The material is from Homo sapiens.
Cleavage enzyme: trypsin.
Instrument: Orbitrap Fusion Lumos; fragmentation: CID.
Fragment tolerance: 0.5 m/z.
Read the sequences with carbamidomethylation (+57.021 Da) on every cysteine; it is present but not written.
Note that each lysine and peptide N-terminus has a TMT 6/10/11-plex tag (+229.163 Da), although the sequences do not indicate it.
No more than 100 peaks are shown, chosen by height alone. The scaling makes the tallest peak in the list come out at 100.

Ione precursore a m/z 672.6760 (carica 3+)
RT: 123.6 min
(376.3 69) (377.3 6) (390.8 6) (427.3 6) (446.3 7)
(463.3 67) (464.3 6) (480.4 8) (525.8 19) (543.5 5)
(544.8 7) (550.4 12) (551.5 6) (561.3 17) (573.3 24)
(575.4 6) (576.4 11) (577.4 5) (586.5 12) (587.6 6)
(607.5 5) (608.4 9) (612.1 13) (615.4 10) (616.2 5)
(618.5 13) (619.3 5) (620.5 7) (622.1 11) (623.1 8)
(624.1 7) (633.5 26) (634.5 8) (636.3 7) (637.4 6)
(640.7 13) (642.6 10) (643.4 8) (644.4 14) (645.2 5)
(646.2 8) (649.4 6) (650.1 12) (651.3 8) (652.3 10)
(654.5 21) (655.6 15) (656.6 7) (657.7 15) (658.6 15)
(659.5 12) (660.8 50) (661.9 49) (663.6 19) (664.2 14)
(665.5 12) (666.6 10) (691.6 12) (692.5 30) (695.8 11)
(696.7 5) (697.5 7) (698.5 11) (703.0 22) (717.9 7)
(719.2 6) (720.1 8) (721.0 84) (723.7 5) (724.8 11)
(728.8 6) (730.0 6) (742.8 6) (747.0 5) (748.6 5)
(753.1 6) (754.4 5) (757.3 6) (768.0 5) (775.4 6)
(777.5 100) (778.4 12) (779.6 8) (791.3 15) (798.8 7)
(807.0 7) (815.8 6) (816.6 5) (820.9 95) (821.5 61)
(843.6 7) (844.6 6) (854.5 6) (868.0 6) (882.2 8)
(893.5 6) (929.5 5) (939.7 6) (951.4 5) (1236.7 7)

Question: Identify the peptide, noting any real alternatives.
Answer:
1) DDMTVCVADFGLSK: 99%

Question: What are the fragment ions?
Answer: {"376.3": "y1", "377.3": "y1 isotope", "446.3": "y2-NH3", "463.3": "y2", "464.3": "y2 isotope", "525.8": "b7++", "561.3": "b8++", "573.3": "b3-H2O", "576.4": "y3", "577.4": "y3 isotope", "615.4": "y4-H2O", "616.2": "y4-H2O isotope", "633.5": "y4", "634.5": "y4 isotope", "692.5": "b10++ or b4", "721.0": "b11++", "777.5": "b12++", "791.3": "b5", "820.9": "b13++", "951.4": "b6", "1236.7": "b9"}

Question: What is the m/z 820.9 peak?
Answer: At m/z 820.9: b13++, corresponding to the first 13 residues (DDMTVCVADFGLS), charge 2+.

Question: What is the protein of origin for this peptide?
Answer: Tyrosine-protein kinase Mer (MERTK, Q12866), residues 733 to 746.

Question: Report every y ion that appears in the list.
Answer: y1, y2, y3 and y4.

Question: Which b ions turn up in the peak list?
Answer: b5, b6, b7, b8, b9, b11, b12 and b13.